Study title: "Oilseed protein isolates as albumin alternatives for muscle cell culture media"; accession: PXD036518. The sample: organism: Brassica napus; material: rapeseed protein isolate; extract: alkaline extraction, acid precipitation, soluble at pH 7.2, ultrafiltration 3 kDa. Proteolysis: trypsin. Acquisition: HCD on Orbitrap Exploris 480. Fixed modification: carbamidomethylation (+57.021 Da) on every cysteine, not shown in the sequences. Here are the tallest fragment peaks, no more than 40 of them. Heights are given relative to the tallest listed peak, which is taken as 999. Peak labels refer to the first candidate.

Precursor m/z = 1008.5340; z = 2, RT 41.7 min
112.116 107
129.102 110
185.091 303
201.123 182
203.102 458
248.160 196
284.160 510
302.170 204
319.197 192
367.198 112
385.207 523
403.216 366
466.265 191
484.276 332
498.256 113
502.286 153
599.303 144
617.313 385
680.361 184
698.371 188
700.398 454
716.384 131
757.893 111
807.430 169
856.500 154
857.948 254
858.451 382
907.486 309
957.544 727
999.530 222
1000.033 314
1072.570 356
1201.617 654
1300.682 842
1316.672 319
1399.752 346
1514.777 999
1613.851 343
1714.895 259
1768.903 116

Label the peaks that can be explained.
y1-H2O = 129.102, b2-H2O = 185.091, int TV = 201.123, b2 = 203.102, y2 = 248.160, b3-H2O = 284.160, b3 = 302.170, y3 = 319.197, b4-H2O = 385.207, b4 = 403.216, b5-H2O = 484.276, b5 = 502.286, b6-H2O = 599.303, b6 = 617.313, b7-H2O = 698.371, y7 = 700.398, b7 = 716.384, y14^2 = 757.893, y15^2 = 807.430, y8 = 856.500, y16^2 = 857.948, y16^2 isotope = 858.451, y17^2 = 907.486, y9 = 957.544, precursor-H2O^2 = 999.530, precursor-H2O^2 isotope = 1000.033, y10 = 1072.570, y11 = 1201.617, y12 = 1300.682, b12 = 1316.672, y13 = 1399.752, y14 = 1514.777, y15 = 1613.851, y16 = 1714.895, b17 = 1768.903

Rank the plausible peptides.
1. TTVTVDVVEDTRPGQVATK (confidence 0.99)

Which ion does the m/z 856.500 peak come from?
At m/z 856.500 the ion is y8, which denotes the last 8 residues (RPGQVATK), charge 1+.